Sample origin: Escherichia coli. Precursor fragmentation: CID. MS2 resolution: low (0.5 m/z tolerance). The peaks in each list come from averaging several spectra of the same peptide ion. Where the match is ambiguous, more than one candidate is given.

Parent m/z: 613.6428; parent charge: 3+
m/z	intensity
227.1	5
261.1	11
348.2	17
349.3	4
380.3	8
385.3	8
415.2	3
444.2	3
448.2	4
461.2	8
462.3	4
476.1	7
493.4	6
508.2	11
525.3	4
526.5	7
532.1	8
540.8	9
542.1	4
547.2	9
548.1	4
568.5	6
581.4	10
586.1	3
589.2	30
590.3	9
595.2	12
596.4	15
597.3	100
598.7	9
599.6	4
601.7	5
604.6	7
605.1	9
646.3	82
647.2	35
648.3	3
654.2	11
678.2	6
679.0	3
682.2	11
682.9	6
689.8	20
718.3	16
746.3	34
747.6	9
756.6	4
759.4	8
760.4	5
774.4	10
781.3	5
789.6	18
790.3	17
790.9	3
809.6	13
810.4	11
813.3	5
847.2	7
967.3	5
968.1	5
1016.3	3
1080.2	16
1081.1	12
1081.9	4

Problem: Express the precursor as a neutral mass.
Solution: (m/z − 1.00728) × 3 = 1837.907 Da.

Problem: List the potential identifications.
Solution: GYALAAMC(cam)EILGGALSGGK - very high, 99%

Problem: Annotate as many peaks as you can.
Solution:
m/z 261.1: y(3)
m/z 348.2: y(4)
m/z 461.2: y(5)
m/z 589.2: y(7)
m/z 646.3: y(8)
m/z 759.4: y(9)
m/z 380.3: y(9) 2+
m/z 581.4: y(12) 2+
m/z 682.2: y(14) 2+
m/z 718.3: y(15) 2+
m/z 774.4: y(16) 2+
m/z 476.1: b(5)
m/z 547.2: b(6)
m/z 678.2: b(7)
m/z 967.3: b(9)
m/z 540.8: b(10) 2+
m/z 597.3: b(11) 2+
m/z 654.2: b(13) 2+
m/z 689.8: b(14) 2+
m/z 746.3: b(15) 2+
m/z 790.3: b(16) 2+
m/z 444.2: y(5)-NH3
m/z 809.6: b(17)-H2O 2+ or y(17) 2+
m/z 548.1: b(6) isotope
m/z 590.3: y(7) isotope
m/z 647.2: y(8) isotope
m/z 760.4: y(9) isotope

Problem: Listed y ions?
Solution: y3, y4, y5, y7, y8, y9, y12, y14, y15 and y16.

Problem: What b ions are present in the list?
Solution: b5, b6, b7, b9, b10, b11, b13, b14, b15 and b16.

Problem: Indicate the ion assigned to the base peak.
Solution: What appears at m/z 597.3 is b(11) 2+, namely the first 11 residues (GYALAAMCEIL), charge 2+.